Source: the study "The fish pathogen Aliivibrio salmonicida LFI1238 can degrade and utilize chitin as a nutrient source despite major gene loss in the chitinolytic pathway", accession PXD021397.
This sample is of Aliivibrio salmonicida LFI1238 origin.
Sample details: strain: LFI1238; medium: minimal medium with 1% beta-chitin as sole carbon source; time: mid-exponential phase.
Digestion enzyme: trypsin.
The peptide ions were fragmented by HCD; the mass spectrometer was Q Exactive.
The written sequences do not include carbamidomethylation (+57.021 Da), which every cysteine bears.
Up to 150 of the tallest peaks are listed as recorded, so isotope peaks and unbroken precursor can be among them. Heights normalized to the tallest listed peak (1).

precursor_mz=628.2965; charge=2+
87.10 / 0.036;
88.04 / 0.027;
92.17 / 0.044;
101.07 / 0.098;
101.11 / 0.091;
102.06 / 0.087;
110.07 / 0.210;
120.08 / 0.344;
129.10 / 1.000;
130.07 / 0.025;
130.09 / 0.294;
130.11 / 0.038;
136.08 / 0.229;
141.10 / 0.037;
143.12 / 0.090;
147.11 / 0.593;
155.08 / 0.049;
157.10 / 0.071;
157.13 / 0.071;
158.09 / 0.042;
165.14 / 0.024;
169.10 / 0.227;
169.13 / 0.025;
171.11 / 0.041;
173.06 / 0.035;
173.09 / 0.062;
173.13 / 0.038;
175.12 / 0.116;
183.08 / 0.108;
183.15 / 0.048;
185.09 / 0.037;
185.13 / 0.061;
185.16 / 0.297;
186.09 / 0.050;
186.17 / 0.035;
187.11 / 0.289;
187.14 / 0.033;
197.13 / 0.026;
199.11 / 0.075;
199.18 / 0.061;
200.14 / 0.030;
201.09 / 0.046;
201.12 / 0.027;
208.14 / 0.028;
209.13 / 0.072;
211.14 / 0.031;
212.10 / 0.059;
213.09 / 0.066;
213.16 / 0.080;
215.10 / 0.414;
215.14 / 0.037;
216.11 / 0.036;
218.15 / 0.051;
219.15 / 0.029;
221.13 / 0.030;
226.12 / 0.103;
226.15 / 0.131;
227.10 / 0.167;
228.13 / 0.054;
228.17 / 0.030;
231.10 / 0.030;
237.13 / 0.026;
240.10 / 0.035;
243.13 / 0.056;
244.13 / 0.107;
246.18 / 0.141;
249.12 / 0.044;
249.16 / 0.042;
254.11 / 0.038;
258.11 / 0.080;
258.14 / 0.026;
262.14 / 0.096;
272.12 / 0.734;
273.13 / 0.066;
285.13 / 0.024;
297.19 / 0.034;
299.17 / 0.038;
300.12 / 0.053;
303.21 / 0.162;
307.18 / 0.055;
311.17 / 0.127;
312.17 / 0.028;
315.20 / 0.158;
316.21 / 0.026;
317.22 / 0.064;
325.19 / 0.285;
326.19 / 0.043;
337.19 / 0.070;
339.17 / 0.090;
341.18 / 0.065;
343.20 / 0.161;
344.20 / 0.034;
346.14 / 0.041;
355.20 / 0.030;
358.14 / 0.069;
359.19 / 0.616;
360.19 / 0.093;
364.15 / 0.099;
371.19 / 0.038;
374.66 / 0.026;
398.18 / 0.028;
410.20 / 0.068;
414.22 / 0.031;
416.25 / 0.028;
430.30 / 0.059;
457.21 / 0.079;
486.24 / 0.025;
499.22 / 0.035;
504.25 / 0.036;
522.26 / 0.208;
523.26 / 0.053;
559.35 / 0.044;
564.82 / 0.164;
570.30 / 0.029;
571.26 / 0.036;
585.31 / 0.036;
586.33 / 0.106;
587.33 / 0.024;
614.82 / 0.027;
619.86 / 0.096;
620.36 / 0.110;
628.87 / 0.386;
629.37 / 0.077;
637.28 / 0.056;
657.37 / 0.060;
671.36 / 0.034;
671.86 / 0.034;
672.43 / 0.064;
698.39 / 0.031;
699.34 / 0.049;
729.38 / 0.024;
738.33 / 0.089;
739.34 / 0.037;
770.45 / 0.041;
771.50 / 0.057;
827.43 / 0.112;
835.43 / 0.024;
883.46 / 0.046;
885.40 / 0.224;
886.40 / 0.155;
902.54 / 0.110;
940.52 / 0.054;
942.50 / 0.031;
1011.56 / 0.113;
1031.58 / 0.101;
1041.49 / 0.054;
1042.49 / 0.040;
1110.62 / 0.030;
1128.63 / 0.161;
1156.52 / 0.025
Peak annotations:
m/z 147.11: y1
m/z 262.14: y2
m/z 359.19: y3
m/z 522.26: y4
m/z 637.28: y5
m/z 738.33: y6
m/z 885.40: y7
m/z 1041.49: y9
m/z 1156.52: y10
m/z 215.10: b2
m/z 272.12: b3
m/z 371.19: b4
m/z 129.10: y1-H2O
m/z 130.09: y1-NH3
m/z 341.18: y3-H2O
m/z 504.25: y4-H2O
m/z 254.11: b3-H2O
m/z 187.11: a2
m/z 244.13: a3
m/z 343.20: a4
m/z 346.14: internal FTD-H2O
m/z 364.15: internal FTD
m/z 88.04: Imm-D
m/z 101.11: Imm-K
m/z 120.08: Imm-F
m/z 136.08: Imm-Y
m/z 130.11: y1-H2O isotope
m/z 216.11: b2 isotope
m/z 273.13: b3 isotope
m/z 344.20: a4 isotope
m/z 360.19: y3 isotope
m/z 523.26: y4 isotope
m/z 886.40: y7 isotope
m/z 1042.49: y9 isotope
Peptide: VDGVFTDYPDK, 0.99
Modifications: none; Chemical formula: C57H82N12O20; Calculated mass: 1254.5768 Da; Intensity explained: 45%; Backbone bonds with an ion: 10 of 10; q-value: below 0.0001; Protein match: glycerophosphodiester phosphodiesterase (glpQ, B6EMY9); Protein positions: 334-344; Taxon: Aliivibrio salmonicida
Probable second peptide in the scan: KPEMVIELAVK, 2+, precursor 628.87. Ions: b2 226.15, y2 246.18, y3 317.22, b3 355.20, y4 430.30, b4 486.24, y5 559.35, b5 585.31, y6 672.43, b6 698.39, y7 771.50, b7 827.43, y8 902.54, b8 940.52, b9 1011.56, y9 1031.58, b10 1110.62, y10 1128.63